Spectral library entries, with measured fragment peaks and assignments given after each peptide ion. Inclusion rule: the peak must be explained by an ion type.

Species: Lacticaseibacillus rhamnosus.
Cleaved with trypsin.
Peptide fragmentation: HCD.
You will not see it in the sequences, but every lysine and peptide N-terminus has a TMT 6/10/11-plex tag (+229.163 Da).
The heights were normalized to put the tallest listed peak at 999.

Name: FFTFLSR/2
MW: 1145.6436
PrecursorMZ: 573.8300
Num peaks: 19
112.087 103 immonium R-NH3
120.081 401 immonium F
158.093 356 y1-NH3
175.119 999 y1
230.171 646 intact tag
245.125 363 y2-NH3
349.242 122 a1
358.211 78 y3-NH3
377.239 384 b1
522.306 90 y4
524.307 238 b2
564.823 476 precursor-H2O++
607.342 120 b3-H2O
625.355 584 b3
744.432 139 a4
754.415 146 b4-H2O
770.419 351 y6
772.424 808 b4
885.510 386 b5
Estimated confidence: almost certain, 99%

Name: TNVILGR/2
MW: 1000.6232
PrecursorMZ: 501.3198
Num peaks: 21
112.087 91 immonium R-NH3
157.108 75 y1-H2O
158.093 296 y1-NH3
175.119 758 y1
215.114 379 y2-NH3
230.170 622 intact tag
232.140 118 y2
328.198 144 y3-NH3
331.217 81 b1
345.223 85 y3
445.262 247 b2
458.310 116 y4
492.314 231 precursor-H2O++
492.810 206 precursor-NH3++
516.332 206 a3
544.330 999 b3
557.373 72 y5
629.416 101 a4
657.414 788 b4
671.417 257 y6
770.499 344 b5
Estimated confidence: almost certain, 99%

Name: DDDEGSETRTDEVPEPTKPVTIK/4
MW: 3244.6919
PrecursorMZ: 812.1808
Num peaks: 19
230.170 481 intact tag
345.197 430 b1
460.223 676 b2
575.248 464 b3
671.446 999 y8++
725.811 456 b11++
726.314 480 b11++ isotope
761.318 511 b5
784.496 643 y10++
786.527 901 y5
790.330 367 b12++
807.679 305 precursor-H2O++++
807.932 328 precursor-NH3++++
820.731 849 b18+++
848.139 298 y19+++
891.156 564 y20+++
929.500 647 y21+++
952.911 608 b15++
977.391 404 b7
Estimated confidence: almost certain, 99%

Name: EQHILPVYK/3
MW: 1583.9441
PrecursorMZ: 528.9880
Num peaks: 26
110.071 294 immonium H
136.076 15 immonium Y
169.133 276 internal-PV-CO
183.148 12 internal-LP-CO
197.128 147 internal-PV
211.144 29 internal-LP
230.170 100 intact tag
312.669 958 b3++
359.213 45 b1
368.234 186 y4++
369.211 316 b4++
376.276 194 y1
424.776 28 y5++
425.753 60 b5++
459.276 28 a2
487.271 389 b2
539.339 650 y2
596.336 121 a3
624.330 999 b3
638.407 200 y3
709.420 46 a4
735.460 952 y4
737.411 204 b4
822.502 15 a5
848.543 117 y5
850.497 109 b5
Estimated confidence: almost certain, 99%